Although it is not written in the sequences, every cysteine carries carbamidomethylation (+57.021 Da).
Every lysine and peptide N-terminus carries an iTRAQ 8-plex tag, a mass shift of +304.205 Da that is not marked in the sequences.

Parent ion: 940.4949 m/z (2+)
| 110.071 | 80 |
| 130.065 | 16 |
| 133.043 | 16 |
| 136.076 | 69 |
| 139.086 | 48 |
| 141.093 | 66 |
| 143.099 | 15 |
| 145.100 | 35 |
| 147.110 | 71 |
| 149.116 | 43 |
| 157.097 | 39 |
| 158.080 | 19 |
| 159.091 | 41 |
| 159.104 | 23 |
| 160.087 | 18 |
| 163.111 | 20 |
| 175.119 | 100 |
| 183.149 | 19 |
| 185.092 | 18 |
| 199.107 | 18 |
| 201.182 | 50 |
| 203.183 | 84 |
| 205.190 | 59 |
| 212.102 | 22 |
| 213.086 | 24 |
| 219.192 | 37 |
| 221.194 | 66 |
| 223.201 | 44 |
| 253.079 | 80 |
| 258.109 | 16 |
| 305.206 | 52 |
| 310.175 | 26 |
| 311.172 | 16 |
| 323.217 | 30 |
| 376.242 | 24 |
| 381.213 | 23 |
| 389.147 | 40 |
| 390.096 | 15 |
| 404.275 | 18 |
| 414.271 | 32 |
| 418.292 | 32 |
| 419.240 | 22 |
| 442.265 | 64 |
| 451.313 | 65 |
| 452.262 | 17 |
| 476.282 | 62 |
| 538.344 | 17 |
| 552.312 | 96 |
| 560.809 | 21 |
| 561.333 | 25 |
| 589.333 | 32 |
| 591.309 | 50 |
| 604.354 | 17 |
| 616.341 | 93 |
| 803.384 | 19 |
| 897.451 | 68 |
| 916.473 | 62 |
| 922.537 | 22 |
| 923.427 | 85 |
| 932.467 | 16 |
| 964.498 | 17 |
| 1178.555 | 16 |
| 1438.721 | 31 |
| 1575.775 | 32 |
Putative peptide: HFIFDLPDDTLSR
Posterior probability: 99%
Runners-up: none found
Mods: only the fixed ones
Chemical formula: C79[13C]7H130N21[15N]O25
Bond coverage: 8 of 12
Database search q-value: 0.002
Measured neutral mass: 1878.975 Da
Residues whose order the peaks leave open: F4-D5, P7-D8, T10-S12
Labelled peaks: 175.119 [y1] | 476.282 [y4] | 591.309 [y5] | 803.384 [y7] | 916.473 [y8] | 1178.555 [y10] | 1438.721 [y12] | 442.265 [b1] | 589.333 [b2] | 414.271 [a1] | 110.071 [immonium H]

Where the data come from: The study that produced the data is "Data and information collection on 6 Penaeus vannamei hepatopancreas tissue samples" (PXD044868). The specimen is from Penaeus vannamei. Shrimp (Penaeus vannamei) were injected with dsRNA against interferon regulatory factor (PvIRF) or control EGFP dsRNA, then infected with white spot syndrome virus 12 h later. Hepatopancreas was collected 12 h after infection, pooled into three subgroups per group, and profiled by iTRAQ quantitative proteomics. Protease for the digest: trypsin. These spectra were measured on Q Exactive HF.